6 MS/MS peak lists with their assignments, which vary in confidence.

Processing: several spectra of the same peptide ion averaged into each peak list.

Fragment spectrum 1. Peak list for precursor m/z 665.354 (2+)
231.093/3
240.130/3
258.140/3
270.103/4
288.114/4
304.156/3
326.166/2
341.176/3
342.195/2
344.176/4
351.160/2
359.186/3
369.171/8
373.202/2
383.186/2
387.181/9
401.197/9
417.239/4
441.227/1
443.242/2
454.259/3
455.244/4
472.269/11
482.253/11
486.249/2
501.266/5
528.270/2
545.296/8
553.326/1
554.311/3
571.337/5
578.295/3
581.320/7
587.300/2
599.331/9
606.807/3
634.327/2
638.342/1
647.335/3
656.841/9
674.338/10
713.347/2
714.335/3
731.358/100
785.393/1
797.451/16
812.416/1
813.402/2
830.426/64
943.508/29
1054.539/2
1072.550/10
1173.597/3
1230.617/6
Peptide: VGTELVGEQLER
Assignment confidence: 0.99
Runners-up: none in contention
Backbone bonds with an ion: 10 of 11
Order taken from the database: E11-R12
Ions assigned: 231.09 int. TE | 240.13 b3-H2O | 258.14 b3 | 270.10 int. GTE-H2O | 288.11 int. GTE | 304.16 y2 | 326.17 int. TEL-H2O | 342.20 int. ELV | 344.18 int. TEL | 359.19 a4 | 369.17 b4-H2O | 387.18 b4 | 401.20 int. GTEL | 417.24 y3 | 443.24 int. TELV | 482.25 b5-H2O | 528.27 y4-NH3 | 545.30 y4 | 571.34 a6 | 578.30 y10-H2O 2+ | 581.32 b6-H2O | 587.30 y10 2+ | 599.33 b6 | 606.81 y11-H2O 2+ | 638.34 b7-H2O | 674.34 y5 | 713.35 y6-H2O | 714.34 y6-NH3 | 731.36 y6 | 785.39 b8 | 812.42 y7-H2O | 813.40 y7-NH3 | 830.43 y7 | 943.51 y8 | 1054.54 y9-H2O | 1072.55 y9 | 1173.60 y10 | 1230.62 y11

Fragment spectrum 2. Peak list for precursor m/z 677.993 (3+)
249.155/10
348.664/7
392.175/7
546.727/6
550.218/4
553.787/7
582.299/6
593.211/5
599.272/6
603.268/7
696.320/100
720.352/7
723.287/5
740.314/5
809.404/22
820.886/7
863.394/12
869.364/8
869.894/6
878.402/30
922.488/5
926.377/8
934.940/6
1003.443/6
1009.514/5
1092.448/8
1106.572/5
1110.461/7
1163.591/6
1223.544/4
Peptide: YIDSNFEGPSLLPEDHAK
Assignment confidence: 0.99
Runners-up: none in contention
Backbone bonds with an ion: 12 of 17
Order taken from the database: S4-N5, E14-K18
Ions assigned: 249.16 a2 | 348.66 y6 2+ | 392.18 b3 | 550.22 int. PEDHA | 553.79 y10 2+ | 582.30 y11 2+ | 599.27 y5 | 696.32 y6 | 720.35 y13 2+ | 723.29 b6-NH3 | 740.31 b6 | 809.40 y7 | 820.89 y15 2+ | 869.36 b7 | 869.89 y16-NH3 2+ | 878.40 y16 2+ | 922.49 y8 | 926.38 b8 | 934.94 y17 2+ | 1009.51 y9 | 1092.45 b10-H2O | 1106.57 y10 | 1110.46 b10 | 1163.59 y11 | 1223.54 b11

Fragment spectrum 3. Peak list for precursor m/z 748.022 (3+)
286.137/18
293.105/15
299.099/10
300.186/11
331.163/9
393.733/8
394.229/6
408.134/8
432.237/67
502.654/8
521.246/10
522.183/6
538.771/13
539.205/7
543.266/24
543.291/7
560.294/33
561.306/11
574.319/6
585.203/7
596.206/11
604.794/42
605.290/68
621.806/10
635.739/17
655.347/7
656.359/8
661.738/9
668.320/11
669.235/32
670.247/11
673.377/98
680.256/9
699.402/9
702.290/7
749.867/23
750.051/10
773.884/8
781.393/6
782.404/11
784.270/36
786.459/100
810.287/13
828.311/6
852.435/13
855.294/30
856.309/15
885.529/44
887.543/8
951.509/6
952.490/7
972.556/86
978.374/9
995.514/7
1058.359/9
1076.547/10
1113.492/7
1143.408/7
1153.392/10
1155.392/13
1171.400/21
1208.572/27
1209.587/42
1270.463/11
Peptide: YEDNFDAN[Deamidated]SNVSVIIQPTSK
Assignment confidence: 0.55
Runners-up: YEDNFDANSN[Deamidated]VSVIIQPTSK (confidence 0.45)
Ions assigned (best match): 286.14 int. PTS | 293.11 b2 | 300.19 int. SVI | 393.73 y7 2+ | 394.23 y7 2+ M+1 | 408.13 b3 | 432.24 y4 | 543.27 y5-NH3 | 560.29 y5 | 561.31 y5 M+1 | 656.36 y6-NH3 | 669.24 b5 | 670.25 b5 M+1 | 673.38 y6 | 784.27 b6 | 786.46 y7 | 855.29 b7 | 856.31 b7 M+1 | 885.53 y8 | 972.56 y9 | 1143.41 a10 | 1153.39 b10-H2O | 1171.40 b10 | 1270.46 b11

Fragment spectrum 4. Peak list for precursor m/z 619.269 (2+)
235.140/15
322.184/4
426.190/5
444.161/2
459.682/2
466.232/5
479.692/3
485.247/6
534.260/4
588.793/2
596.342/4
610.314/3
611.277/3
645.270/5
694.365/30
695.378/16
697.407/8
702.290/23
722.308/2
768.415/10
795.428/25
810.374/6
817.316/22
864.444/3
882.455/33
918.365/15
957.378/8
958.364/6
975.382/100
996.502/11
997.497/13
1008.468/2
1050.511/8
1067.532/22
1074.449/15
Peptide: YVGTDGC[Carbamidomethyl]YFR
Assignment confidence: 0.99
Runners-up: none in contention
Backbone bonds with an ion: 8 of 9
Order taken from the database: F9-R10
Ions assigned: 235.14 a2 | 322.18 y2 | 459.68 y7 2+ | 485.25 y3 | 645.27 y4 | 702.29 y5 | 817.32 y6 | 918.37 y7 | 957.38 y8-H2O | 958.36 y8-NH3 | 975.38 y8 | 1074.45 y9

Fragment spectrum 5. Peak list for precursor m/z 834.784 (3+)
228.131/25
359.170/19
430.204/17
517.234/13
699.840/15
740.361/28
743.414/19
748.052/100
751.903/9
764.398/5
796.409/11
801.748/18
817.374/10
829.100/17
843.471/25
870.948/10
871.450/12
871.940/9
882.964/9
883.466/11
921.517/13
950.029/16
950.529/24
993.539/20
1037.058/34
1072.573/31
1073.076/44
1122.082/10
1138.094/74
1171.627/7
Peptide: VQMASSGGVTVSVKPQQLVFSPGAK
Assignment confidence: 0.90
Runners-up: none in contention
Backbone bonds with an ion: 10 of 24
Order taken from the database: G8-V9, T10-V11, S12-K14, P15-K25
Ions assigned: 228.13 b2 | 359.17 b3 | 430.20 b4 | 517.23 b5 | 743.41 y14 2+ | 801.75 y24 3+ | 817.37 b9 | 829.10 precursor-NH3 3+ | 843.47 y16 2+ | 921.52 y18 2+ | 950.03 y19 2+ | 950.53 y19 2+ M+1 | 993.54 y20 2+ | 1037.06 y21 2+ | 1072.57 y22 2+ | 1073.08 y22 2+ M+1 | 1138.09 y23 2+ | 1171.63 y11

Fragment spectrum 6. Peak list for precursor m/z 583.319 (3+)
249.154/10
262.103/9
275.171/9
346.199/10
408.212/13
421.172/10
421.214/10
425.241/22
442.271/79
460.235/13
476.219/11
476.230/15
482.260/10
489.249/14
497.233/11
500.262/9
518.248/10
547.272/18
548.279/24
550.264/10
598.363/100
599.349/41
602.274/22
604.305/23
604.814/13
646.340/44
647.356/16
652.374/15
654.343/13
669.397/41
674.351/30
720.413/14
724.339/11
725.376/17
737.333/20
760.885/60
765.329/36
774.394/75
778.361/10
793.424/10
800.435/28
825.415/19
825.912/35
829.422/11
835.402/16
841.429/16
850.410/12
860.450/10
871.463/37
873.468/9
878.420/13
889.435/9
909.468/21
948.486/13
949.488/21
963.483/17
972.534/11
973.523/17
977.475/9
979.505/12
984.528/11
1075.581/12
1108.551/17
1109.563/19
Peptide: YLGLDLTTAMAGVPVAR
Assignment confidence: 0.90
Runners-up: none in contention
Backbone bonds with an ion: 6 of 16
Order taken from the database: Y1-T7, G12-V13, P14-R17
Ions assigned: 249.15 a2 | 425.24 y4-NH3 | 442.27 y4 | 598.36 y6 | 652.37 y7-NH3 | 669.40 y7 | 800.44 y8 | 871.46 y9 | 948.49 b9 | 972.53 y10

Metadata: Organism: Zea mays. Frag. method: CID.